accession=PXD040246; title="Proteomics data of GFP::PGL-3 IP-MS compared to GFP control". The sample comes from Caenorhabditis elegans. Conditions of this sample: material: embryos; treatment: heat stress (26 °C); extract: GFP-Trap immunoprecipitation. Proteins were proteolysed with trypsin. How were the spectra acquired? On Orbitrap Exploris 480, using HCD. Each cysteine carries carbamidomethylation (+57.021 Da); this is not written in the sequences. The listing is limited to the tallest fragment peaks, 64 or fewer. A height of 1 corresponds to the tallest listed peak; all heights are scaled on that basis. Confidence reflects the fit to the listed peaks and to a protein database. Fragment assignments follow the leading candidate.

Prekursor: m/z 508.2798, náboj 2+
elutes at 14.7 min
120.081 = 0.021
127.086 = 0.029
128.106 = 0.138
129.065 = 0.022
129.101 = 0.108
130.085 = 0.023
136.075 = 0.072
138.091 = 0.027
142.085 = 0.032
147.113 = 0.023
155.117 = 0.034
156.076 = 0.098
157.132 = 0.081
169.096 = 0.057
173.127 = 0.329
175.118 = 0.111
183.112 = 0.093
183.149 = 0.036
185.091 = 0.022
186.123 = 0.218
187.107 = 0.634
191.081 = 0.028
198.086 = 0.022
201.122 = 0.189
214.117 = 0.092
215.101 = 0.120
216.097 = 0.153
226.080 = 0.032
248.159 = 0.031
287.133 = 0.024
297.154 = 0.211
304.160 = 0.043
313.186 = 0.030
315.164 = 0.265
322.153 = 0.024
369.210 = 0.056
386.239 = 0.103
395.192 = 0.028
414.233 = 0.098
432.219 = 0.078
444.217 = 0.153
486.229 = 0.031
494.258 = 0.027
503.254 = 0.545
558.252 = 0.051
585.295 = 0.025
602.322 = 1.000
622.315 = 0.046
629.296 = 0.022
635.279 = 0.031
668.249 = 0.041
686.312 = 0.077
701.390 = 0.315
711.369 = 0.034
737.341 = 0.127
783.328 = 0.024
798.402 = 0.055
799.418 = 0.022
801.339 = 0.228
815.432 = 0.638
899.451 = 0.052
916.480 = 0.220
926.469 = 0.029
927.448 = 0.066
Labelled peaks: 175.118 y1 +R, 304.160 y2 +E, 432.219 y3 +Q, 503.254 y4 +A, 602.322 y5 +V, 701.390 y6 +V, 815.432 y7 +N, 916.480 y8 +T, 201.122 b2 +VT, 315.164 b3 +N, 414.233 b4 +V, 287.133 y2-NH3, 486.229 y4-NH3, 585.295 y5-NH3, 798.402 y7-NH3, 899.451 y8-NH3, 183.112 b2-H2O, 297.154 b3-H2O, 173.127 a2, 386.239 a4, 186.123 internal NV-CO, 198.086 internal TN-H2O, 214.117 internal NV, 216.097 internal TN, 313.186 internal NVV
Ranking:
#1 VTNVVAQER: 0.99
Modifications: none
Chemical formula: C42H74N14O15
Mass error: -0.7 ppm
Share of listed intensity explained: 64%
Cleavages seen: 8 of 8
Protein match: Anaphase-promoting complex subunit 1 (mat-2, O18191)
Protein's organism: Caenorhabditis elegans